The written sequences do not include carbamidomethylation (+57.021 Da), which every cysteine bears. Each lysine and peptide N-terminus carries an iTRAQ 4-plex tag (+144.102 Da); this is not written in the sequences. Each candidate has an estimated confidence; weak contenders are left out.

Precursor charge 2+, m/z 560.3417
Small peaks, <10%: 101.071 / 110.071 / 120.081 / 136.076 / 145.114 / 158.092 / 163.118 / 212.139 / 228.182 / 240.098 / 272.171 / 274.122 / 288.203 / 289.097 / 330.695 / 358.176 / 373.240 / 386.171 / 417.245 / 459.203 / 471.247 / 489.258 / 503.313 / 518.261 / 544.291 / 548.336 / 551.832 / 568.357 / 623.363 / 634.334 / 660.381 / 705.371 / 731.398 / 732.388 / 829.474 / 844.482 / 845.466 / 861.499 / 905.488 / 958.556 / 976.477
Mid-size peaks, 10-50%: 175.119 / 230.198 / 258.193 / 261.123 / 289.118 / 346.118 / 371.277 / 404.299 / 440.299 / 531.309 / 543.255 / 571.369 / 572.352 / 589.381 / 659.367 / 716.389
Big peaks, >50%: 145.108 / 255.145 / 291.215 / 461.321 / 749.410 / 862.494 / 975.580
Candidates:
1. ILCQGLK	98%
Modified residues: only the fixed ones
Elemental formula: C44[13C]6H90N12[15N]2O12S
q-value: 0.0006
Precursor neutral mass: 1118.669 Da
Order not fixed by the main ion series: none
Fragment annotation: y1 291.215, y2 404.299, y3 461.321, y4 589.381, y5 749.410, y6 862.494, b1 258.193, b2 371.277, b3 531.309, b4 659.367, b5 716.389, b6 829.474, y4-H2O 571.369, y4-NH3 572.352, y5-NH3 732.388, y6-NH3 845.466, a1 230.198, a3 503.313, precursor-NH3^2 551.832, int. LC 274.122, int. CQ 289.097, int. CQG 346.118, int. LCQG 459.203, imm. Q 101.071, intact tag 145.108

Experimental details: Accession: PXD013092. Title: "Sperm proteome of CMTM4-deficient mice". The sample was prepared from Mus musculus. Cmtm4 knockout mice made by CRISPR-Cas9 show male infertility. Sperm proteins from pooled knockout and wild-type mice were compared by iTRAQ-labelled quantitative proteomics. Sample details: material: sperm; itraq mix: Cmtm4 knockout and wild type. For digestion, trypsin was used. Acquired on Q Exactive.